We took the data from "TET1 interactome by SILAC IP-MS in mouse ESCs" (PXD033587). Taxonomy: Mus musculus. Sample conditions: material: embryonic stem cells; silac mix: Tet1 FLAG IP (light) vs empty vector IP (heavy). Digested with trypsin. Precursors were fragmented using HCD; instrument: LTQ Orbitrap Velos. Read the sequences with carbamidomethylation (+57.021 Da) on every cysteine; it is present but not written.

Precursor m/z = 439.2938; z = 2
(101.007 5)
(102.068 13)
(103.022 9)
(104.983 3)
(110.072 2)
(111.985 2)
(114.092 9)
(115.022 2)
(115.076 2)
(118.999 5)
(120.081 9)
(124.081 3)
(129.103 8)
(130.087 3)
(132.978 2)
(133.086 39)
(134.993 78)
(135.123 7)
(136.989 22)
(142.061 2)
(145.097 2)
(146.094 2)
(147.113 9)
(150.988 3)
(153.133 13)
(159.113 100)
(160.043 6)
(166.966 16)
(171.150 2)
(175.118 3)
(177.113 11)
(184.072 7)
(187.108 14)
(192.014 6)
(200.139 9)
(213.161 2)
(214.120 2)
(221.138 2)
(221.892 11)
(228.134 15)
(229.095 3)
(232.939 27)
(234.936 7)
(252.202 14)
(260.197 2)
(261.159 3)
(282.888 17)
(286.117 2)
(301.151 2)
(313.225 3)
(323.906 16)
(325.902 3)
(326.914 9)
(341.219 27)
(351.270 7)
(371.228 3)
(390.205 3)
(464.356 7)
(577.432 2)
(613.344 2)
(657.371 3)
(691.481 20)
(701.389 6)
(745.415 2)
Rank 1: SVNLLVVK[+6.0201], 0.85
Mods: a heavy SILAC label on K8
Elemental formula: C34[13C]6H74N10O11
Calculated mass: 876.5740 Da
Backbone bonds with an ion: 6 of 7
Source protein: Cytoskeleton-associated protein 5 (Ckap5, A2AGT5)
Position in protein: 1667-1674
Protein's organism: Mus musculus
Measured neutral mass: 876.573 Da
Annotation: 153.133: y1+ +K[+6.0201]; 252.202: y2+ +V; 351.270: y3+ +V; 464.356: y4+ +L; 691.481: y6+ +NL; 187.108: b2+ +SV; 301.151: b3+ +N; 135.123: y1-H2O+; 159.113: a2+; 341.219: int. NLL